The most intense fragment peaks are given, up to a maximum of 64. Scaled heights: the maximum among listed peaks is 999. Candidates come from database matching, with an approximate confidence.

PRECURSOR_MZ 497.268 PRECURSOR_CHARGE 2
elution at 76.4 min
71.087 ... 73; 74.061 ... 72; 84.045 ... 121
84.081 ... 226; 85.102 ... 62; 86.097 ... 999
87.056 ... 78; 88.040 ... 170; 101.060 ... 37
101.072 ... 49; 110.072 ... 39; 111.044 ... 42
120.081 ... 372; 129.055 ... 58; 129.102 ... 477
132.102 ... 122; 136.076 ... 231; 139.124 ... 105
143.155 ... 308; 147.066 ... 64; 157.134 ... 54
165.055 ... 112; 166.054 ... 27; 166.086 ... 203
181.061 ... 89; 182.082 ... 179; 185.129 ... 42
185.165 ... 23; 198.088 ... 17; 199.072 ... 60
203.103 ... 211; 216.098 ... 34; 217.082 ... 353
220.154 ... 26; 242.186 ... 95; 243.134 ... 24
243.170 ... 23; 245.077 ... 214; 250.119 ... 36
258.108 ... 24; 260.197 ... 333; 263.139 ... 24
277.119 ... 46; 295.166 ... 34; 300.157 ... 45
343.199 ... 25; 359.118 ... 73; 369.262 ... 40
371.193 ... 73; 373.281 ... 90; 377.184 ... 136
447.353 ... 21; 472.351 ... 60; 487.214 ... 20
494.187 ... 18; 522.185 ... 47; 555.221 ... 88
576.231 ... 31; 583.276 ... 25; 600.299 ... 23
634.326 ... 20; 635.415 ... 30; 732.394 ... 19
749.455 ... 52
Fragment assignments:
  84.05 Imm-E-H2O
  84.08 Imm-K-NH3
  86.10 Imm-L/I
  87.06 Imm-N
  88.04 a1+
  132.10 y1+
  136.08 Imm-Y
  217.08 a2+
  242.19 y2-H2O+
  243.17 y2-NH3+
  245.08 b2+
  260.20 y2+
  263.14 internal YV
  359.12 b3+
  373.28 y3+
  377.18 internal NYV
  472.35 y4+
  494.19 a4+
  522.19 b4+
  635.42 y5+
  749.46 y6+
First choice: DENYVIKL
Confidence: 99%
Modifications: none | Chemical formula: C45H72N10O15 | Theoretical neutral mass: 992.5179 Da | Cleavages seen: 6 of 7 | Taxon: Homo sapiens | Measured neutral mass: 992.521 Da | Residues the ladder does not order: D1-E2

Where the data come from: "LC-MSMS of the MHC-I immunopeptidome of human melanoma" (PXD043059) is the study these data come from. Species sampled: Homo sapiens. Undigested sample; no protease applied. The measurements were made on orbitrap.